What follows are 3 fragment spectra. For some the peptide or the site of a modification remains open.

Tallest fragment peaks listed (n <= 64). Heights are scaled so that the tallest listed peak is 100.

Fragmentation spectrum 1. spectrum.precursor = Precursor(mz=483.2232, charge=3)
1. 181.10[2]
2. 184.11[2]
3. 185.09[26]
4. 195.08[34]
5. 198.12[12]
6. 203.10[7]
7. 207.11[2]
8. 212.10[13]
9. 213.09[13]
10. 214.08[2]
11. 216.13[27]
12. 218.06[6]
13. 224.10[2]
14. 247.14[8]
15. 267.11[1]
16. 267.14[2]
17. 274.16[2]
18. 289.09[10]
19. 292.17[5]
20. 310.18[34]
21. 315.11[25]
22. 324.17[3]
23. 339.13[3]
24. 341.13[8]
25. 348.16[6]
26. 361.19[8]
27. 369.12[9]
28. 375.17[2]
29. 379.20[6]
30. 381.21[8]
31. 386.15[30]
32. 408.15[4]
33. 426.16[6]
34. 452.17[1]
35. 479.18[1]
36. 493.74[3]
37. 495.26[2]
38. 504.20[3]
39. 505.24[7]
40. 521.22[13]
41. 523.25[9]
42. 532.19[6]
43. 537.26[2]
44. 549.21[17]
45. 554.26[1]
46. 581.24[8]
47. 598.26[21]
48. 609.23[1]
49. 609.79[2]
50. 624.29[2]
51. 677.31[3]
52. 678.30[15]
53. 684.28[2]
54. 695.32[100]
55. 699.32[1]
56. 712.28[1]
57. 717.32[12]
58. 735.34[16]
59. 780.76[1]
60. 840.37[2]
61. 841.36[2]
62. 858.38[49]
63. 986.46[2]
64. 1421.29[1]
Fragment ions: 184.11: int PN-CO | 198.12: int SK-H2O | 203.10: a2 | 212.10: int PN | 213.09: b2-H2O | 216.13: int SK | 218.06: int NC | 289.09: int NCA | 292.17: y2-H2O | 310.18: y2 | 315.11: int PNC | 348.16: y6++ | 361.19: int SKY-H2O | 375.17: int YPN | 379.20: int SKY | 381.21: y3 | 386.15: int PNCA | 493.74: y8++ | 537.26: y9++ | 549.21: int PNCAY | 581.24: y5-NH3 | 598.26: y5 | 678.30: y6-NH3 | 695.32: y6 | 735.34: b7-H2O | 841.36: y7-NH3 | 858.38: y7
First choice: ETGSSKYPNCAYK
Reliability: very high, 99%
PTMs: none | Error: +2.0 ppm | Intensity explained: 70% | Protein: Ribonuclease pancreatic (RNASE1, P61823) | Organism: Bos taurus

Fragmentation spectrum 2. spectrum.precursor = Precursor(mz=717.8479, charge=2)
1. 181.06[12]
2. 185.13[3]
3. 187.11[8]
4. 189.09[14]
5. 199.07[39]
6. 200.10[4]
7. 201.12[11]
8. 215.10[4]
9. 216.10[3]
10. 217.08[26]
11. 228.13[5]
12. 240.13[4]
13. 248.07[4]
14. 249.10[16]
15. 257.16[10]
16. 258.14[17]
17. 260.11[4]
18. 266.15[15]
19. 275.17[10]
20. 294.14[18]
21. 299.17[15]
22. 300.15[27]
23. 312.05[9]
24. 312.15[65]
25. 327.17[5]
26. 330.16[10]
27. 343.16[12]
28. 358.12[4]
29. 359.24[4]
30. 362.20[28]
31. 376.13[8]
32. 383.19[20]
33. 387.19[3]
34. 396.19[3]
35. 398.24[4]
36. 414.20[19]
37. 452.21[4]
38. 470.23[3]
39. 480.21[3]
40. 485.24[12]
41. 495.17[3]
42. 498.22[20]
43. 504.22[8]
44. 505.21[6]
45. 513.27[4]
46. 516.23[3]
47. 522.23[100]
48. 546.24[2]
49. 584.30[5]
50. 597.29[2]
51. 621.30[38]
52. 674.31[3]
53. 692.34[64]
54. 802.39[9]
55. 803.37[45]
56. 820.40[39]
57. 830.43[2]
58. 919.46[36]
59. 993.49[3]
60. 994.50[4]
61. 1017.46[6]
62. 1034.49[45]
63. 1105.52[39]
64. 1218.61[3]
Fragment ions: 185.13: int LA | 187.11: int DV-CO | 189.09: a2 | 199.07: b2-H2O | 200.10: int QA | 201.12: int SL | 215.10: int DV | 216.10: int SQ | 217.08: b2 | 228.13: int VQ | 248.07: int C(cam)S | 257.16: y2-H2O | 258.14: y2-NH3 | 260.11: int VC(cam) | 275.17: y2 | 299.17: int VQA | 300.15: int LAD | 312.15: b3-H2O | 330.16: b3 | 343.16: int DVQ | 358.12: int C(cam)SQ-H2O | 362.20: y3 | 376.13: int C(cam)SQ | 383.19: b4-H2O | 387.19: int SLAD | 398.24: int VQAV | 414.20: int ADVQ | 498.22: b5-H2O | 504.22: y4-H2O | 505.21: y4-NH3 | 516.23: b5 | 522.23: y4 | 597.29: b6-H2O | 621.30: y5 | 692.34: y6 | 802.39: y7-H2O | 803.37: y7-NH3 | 820.40: y7 | 919.46: y8 | 1017.46: y9-NH3 | 1034.49: y9 | 1105.52: y10 | 1218.61: y11
First choice: ESLADVQAVC(cam)SQK
Reliability: very high, 99%
PTMs: carbamidomethylation on C10 | Error: -0.6 ppm | Intensity explained: 86% | Protein: Ribonuclease pancreatic (RNASE1, P61823) | Organism: Bos taurus

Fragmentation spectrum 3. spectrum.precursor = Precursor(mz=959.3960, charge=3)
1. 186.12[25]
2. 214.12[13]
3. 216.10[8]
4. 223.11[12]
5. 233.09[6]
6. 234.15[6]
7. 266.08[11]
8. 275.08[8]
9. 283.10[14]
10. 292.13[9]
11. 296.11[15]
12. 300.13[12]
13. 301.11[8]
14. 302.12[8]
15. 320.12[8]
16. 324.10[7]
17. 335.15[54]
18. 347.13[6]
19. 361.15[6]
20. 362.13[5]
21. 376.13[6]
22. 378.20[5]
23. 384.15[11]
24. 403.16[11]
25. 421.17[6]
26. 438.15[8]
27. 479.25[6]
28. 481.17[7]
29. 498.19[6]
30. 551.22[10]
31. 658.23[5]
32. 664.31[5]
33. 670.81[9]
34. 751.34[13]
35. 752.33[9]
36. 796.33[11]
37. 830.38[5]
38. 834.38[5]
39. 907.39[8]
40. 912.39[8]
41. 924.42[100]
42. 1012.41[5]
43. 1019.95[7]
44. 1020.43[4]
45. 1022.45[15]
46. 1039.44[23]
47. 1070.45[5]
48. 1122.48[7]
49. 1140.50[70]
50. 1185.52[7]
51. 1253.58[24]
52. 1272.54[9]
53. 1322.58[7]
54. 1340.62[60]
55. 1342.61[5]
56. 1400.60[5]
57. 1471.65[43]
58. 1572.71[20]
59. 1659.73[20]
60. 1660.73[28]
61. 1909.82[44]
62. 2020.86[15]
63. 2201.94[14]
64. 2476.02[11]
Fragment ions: 216.10: int TN | 234.15: y2 | 275.08: int NC(cam) | 283.10: b3-NH3 | 296.11: int C(cam)Y-CO | 300.13: b3 | 324.10: int C(cam)Y | 376.13: int TNC(cam) | 378.20: y4 | 384.15: b4-NH3 | 438.15: int NC(cam)Y | 479.25: y5 | 498.19: b5-NH3 | 658.23: b6-NH3 | 670.81: y12++ | 830.38: y15++ | 907.39: y8-NH3 | 924.42: y8 | 1019.95: y18++ | 1039.44: y9 | 1122.48: y10-H2O | 1140.50: y10 | 1253.58: y11 | 1340.62: y12 | 1471.65: y13 | 1572.71: y14 | 1659.73: y15 | 1660.73: y15 isotope | 1909.82: y17 | 2020.86: y18-H2O | 2201.94: y19 | 2476.02: y21
First choice: NGQTNC(cam)YQ(deam)SYSTMSITDC(cam)RETGSSK
Reliability: low, 55%
Other candidates: N(deam)GQTNC(cam)YQSYSTMSITDC(cam)RETGSSK (very low, 20%); NGQTN(deam)C(cam)YQSYSTMSITDC(cam)RETGSSK (very low, 15%)
The doubt is over which residue is modified.
Protein: Ribonuclease pancreatic (RNASE1, P61823) | Organism: Bos taurus

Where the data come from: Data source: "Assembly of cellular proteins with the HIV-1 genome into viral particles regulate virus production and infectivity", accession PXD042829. The sample under study is from Homo sapiens. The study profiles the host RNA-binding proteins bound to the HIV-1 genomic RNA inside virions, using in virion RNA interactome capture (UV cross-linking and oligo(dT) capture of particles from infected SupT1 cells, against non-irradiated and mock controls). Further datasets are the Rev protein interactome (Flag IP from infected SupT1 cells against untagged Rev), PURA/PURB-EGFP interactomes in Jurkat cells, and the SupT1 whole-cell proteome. Digest: trypsin. The peptides were measured on Q Exactive. These are deconvoluted peaks, so an ion of higher charge, the precursor included, can appear at its 1+ m/z.